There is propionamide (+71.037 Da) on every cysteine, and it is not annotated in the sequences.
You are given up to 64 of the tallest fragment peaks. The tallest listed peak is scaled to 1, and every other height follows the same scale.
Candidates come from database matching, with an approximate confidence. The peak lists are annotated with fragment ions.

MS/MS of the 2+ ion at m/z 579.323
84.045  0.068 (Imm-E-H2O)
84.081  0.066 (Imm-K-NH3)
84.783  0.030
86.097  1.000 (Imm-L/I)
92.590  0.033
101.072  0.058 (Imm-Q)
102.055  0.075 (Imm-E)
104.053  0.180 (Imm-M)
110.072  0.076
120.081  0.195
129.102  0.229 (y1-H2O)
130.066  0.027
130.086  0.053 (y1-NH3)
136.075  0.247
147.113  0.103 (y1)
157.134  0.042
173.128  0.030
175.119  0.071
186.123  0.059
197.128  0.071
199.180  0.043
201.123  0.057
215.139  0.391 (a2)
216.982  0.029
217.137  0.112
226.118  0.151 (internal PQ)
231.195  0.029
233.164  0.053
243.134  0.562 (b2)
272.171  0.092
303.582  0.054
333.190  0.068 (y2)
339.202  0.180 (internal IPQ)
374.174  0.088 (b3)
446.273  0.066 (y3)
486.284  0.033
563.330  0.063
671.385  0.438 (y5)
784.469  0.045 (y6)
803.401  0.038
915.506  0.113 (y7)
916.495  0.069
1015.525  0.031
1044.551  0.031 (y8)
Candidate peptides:
* LEMIPQIWK: 99%
Molecular formula: C55H88N12O13S
Backbone bonds with an ion: 7 of 8
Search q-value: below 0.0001
Protein: Small ribosomal subunit protein mS39 (PTCD3, Q2KI62)
Protein's organism: Bos taurus
Residues whose order the peaks leave open: P5-Q6

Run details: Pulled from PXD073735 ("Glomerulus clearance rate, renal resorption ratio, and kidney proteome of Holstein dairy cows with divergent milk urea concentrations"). The sample material stems from Bos taurus. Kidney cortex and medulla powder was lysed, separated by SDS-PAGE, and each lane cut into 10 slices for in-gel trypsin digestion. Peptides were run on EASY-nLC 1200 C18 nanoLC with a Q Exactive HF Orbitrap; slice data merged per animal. Sample details: strain: German Holstein; material: kidney cortex and medulla; medium: total mixed ration, 15% crude protein. Enzyme: trypsin. Measured on Q Exactive HF.